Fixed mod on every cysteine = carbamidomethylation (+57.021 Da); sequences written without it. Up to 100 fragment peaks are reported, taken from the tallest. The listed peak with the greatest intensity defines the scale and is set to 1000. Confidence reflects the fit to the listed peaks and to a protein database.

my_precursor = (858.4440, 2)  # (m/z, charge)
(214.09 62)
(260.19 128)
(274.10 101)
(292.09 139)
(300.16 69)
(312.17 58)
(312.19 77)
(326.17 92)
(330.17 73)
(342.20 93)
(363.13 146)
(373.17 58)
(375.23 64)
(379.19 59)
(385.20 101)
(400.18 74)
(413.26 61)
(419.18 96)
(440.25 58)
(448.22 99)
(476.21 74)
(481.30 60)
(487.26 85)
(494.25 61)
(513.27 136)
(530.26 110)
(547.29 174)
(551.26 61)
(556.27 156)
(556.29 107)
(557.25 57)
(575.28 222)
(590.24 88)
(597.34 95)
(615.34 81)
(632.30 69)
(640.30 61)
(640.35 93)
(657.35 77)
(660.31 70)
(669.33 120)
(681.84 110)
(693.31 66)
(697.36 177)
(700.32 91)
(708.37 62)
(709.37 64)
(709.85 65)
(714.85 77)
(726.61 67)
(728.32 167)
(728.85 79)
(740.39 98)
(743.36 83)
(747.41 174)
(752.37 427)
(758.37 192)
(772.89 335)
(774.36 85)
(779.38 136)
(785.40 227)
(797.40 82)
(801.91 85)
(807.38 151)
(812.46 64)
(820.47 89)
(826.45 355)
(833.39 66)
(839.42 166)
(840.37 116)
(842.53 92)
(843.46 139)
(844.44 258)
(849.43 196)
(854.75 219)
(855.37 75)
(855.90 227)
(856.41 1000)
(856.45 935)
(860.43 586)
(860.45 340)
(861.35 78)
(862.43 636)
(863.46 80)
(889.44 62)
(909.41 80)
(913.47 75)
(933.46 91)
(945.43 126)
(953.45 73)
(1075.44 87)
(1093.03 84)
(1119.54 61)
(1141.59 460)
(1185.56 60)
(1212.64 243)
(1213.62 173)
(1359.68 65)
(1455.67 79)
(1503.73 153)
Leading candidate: LVGSM[Oxidation]APTVFGHQDIK 99%
PTMs: oxidation on M5
Chemical formula: C76H122N20O23S
Monoisotopic mass: 1714.8712 Da
Precursor mass error: +1.3 ppm
Share of listed intensity explained: 25%
Backbone bonds with an ion: 12 of 15
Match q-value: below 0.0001
Peak assignments: y2 = 260.19 | GSM[Oxidation]A internal = 363.13 | y3 = 375.23 | b6 = 575.28 | y5 = 640.35 | y6 = 697.36 | y13-H2O^2 = 714.85 | b14^2 = 728.85 | y14-H2O^2 = 743.36 | y14^2 = 752.37 | b15^2 = 785.40 | y15^2 = 801.91 | p-CH4SO^2 = 826.45 | y7 = 844.44 | p-H2O^2 = 849.43 | y10 = 1141.59 | y11 = 1212.64 | b12 = 1213.62 | y12 = 1359.68 | y14 = 1503.73

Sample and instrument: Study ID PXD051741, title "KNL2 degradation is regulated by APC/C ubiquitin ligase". The specimen is from Arabidopsis thaliana. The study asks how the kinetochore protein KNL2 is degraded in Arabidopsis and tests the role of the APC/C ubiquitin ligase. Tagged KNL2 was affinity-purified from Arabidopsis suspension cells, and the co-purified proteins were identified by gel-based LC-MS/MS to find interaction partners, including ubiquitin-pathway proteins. Sample details: extract: IgG bead affinity purification, in-gel tryptic digest. The protein sample was treated with trypsin for digestion. Mass spectrometer: maXis.